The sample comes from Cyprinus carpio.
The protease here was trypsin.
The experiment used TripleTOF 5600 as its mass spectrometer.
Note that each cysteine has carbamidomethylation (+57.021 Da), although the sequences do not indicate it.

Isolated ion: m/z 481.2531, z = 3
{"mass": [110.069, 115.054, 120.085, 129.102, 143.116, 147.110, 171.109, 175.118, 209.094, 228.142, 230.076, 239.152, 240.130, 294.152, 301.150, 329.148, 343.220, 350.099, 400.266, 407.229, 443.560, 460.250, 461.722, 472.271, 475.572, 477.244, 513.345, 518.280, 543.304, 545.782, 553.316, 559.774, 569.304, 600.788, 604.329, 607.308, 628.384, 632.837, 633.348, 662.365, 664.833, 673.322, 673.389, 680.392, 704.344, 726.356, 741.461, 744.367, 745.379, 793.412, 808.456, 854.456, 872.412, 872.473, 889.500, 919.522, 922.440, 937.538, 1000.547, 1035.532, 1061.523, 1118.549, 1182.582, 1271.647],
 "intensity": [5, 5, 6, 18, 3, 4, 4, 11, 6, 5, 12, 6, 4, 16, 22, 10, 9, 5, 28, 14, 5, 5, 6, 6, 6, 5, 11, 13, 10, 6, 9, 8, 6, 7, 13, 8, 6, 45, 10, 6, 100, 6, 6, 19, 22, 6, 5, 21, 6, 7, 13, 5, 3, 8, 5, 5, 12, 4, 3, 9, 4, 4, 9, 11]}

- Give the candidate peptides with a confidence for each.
  IGGDVQKHAELM[+15.9949]K (confidence 0.99)

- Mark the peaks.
  664.833 -> y12++, 632.837 -> y12-CH4SO++, 744.367 -> y6, 129.102 -> y1-H2O, 294.152 -> y2, 407.229 -> y3, 230.076 -> internal-GGD, 1271.647 -> y11, 1035.532 -> b10, 872.473 -> y7, 607.308 -> y5, 475.572 -> precursor-NH3+++, 726.356 -> y6-H2O, 443.560 -> y12+++, 854.456 -> y7-H2O, 110.069 -> immonium H, 171.109 -> b2, 147.110 -> y1, 143.116 -> a2